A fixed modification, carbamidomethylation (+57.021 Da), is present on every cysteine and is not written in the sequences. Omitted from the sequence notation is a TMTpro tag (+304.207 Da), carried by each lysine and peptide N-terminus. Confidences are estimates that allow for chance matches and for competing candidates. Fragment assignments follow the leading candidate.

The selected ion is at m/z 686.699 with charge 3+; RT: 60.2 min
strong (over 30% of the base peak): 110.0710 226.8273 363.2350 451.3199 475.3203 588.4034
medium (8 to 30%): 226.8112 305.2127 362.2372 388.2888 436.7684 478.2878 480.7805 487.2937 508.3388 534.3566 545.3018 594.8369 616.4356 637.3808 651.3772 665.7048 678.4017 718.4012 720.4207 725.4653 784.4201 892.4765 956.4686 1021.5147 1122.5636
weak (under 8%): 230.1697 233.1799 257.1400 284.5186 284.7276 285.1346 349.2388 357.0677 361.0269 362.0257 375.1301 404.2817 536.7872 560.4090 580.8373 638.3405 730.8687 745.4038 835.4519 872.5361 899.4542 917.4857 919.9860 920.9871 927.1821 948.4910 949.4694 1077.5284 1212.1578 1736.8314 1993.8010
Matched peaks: y1 (451.3199) | y4 (784.4201) | y5 (899.4542) | y6 (956.4686) | b1 (362.2372) | b2 (475.3203) | b3 (588.4034) | b4 (725.4653) | b4^2+ (363.2350) | b5 (872.5361) | b5^2+ (436.7684) | b6^2+ (487.2937) | b11^2+ (730.8687) | y2-CH4SO (534.3566) | y4-CH4SO (720.4207) | y5-CH4SO (835.4519) | y6-CH4SO (892.4765) | y7-CH4SO (1021.5147) | y8-CH4SO (1122.5636) | b6-H2O^2+ (478.2878) | a3 (560.4090) | internal-HF-CO (257.1400) | internal-HF (285.1346) | imm(H) (110.0710) | intact tag (305.2127)
Putative peptide: GIIHFTEGDGEM(+15.99)K
P(correct): 0.99
Mods: oxidation on M12
Formula: C78[13C]14H146N18[15N]4O28S
Cleavages seen: 11 of 12
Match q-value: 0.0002
Protein: Superoxide dismutase [Cu-Zn] (sodC, Q6MR06)
Organism: Bdellovibrio bacteriovorus
Precursor neutral mass: 2057.075 Da
Order not shown by the fragments: G10-E11

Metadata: This one is from Bdellovibrio bacteriovorus HD100. Recorded for this sample: strain: HD100 and K-12 MG1655; material: cell pellet; genotype: wild type; medium: Ca/HEPES buffer. The protease here was trypsin. For these measurements the instrument was Orbitrap Fusion Lumos.